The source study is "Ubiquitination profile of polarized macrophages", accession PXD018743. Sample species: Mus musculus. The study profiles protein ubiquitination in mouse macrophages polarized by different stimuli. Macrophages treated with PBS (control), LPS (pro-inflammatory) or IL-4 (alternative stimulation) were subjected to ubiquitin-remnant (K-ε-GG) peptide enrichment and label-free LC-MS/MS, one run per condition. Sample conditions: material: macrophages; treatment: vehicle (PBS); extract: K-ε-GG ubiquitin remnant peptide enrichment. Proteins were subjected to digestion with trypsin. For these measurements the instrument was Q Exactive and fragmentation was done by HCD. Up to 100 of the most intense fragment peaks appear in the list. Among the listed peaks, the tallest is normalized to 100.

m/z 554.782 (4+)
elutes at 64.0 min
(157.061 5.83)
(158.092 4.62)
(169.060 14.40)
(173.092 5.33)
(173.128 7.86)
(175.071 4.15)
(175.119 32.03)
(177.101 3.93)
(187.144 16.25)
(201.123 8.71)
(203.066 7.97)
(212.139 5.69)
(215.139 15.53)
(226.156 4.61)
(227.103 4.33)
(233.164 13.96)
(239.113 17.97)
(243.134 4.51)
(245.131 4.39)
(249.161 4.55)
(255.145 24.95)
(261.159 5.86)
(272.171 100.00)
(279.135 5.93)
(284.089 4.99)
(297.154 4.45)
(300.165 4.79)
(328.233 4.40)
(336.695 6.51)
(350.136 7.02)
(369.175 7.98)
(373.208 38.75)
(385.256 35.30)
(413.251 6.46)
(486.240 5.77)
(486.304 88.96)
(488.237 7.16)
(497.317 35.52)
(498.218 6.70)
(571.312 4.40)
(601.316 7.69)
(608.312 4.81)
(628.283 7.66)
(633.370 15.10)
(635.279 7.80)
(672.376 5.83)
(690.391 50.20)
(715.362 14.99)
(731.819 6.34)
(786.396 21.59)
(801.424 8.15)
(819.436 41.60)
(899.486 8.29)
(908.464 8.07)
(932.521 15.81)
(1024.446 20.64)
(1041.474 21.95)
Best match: EGDLTHFNQK(gg)LEGFTLPR
Match confidence: confident
Formula: C98H150N28O31
Intensity explained: 63%
Protein match: Xanthine dehydrogenase/oxidase (Xdh, Q00519)
Location: 952-969
Stretches of unproven order: E1-L4, T5-K10
Ion assignments:
158.092 y1-NH3
169.060 b2-H2O
175.119 y1
187.144 internal LT-CO
215.139 internal LT
239.113 internal TH
243.134 internal LE
255.145 y2-NH3
272.171 y2
284.089 b3-H2O
336.695 y6-H2O 2+
385.256 y3
486.304 y4
498.218 b5-H2O
601.316 y14 3+
633.370 y5
635.279 b6-H2O
690.391 y6
801.424 y7-H2O
819.436 y7
932.521 y8
1024.446 b9-H2O